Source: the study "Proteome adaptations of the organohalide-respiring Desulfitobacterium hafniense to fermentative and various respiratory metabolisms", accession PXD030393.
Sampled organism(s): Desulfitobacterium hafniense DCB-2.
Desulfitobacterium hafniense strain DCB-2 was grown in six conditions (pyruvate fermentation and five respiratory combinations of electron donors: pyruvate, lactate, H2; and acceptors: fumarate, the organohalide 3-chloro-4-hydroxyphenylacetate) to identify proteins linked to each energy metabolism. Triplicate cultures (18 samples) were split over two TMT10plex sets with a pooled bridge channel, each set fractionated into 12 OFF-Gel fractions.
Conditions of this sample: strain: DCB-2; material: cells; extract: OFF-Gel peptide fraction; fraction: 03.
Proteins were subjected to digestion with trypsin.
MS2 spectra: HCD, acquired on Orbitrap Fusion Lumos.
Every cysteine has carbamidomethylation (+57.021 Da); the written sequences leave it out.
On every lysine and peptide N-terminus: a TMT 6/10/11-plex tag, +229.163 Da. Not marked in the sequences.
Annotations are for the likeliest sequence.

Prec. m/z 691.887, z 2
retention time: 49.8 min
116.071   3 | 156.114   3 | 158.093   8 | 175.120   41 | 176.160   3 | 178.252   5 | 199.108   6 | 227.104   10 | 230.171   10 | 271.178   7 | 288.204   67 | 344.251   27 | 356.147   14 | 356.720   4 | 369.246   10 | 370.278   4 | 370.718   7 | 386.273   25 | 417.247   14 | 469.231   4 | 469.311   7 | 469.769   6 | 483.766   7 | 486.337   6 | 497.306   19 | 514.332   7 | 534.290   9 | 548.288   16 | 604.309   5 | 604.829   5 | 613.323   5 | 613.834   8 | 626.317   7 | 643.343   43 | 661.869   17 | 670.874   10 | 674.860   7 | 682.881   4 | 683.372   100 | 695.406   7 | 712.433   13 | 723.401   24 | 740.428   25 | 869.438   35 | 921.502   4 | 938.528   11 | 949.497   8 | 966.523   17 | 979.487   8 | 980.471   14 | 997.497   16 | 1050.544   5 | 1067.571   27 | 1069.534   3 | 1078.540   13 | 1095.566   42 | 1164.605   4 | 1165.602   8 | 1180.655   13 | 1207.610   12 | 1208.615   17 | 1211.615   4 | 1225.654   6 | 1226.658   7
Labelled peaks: 175.120 [y1 +R], 288.204 [y2 +L], 417.247 [y3 +E], 643.343 [y5 +PE], 869.438 [y7 +PE], 997.497 [y8 +Q], 386.273 [b1 +R], 514.332 [b2 +Q], 740.428 [b4 +PE], 370.718 [b4²⁺], 966.523 [b6 +PE], 483.766 [b6²⁺], 1095.566 [b7 +E], 548.288 [b7²⁺], 604.829 [b8²⁺ +L], 158.093 [y1-NH3], 271.178 [y2-NH3], 626.317 [y5-NH3], 979.487 [y8-H2O], 980.471 [y8-NH3], 497.306 [b2-NH3], 723.401 [b4-NH3], 949.497 [b6-NH3], 1078.540 [b7-NH3], 486.337 [a2], 712.433 [a4], 938.528 [a6], 1067.571 [a7], 682.881 [precursor-H2O²⁺], 683.372 [precursor-NH3²⁺], 199.108 [internal PE-CO], 227.104 [internal PE], 356.147 [internal EPE], 469.231 [internal PEEL], 230.171 [intact tag]
Best hit: RQPEPEELR
Posterior probability: 0.99
Monoisotopic mass: 1381.7517 Da | Matched intensity: 75% | Cleavages seen: 6 of 8 | From protein: Bifunctional purine biosynthesis protein PurH (purH, B8FP05) | Organism: Desulfitobacterium hafniense | Measured neutral mass: 1381.759 Da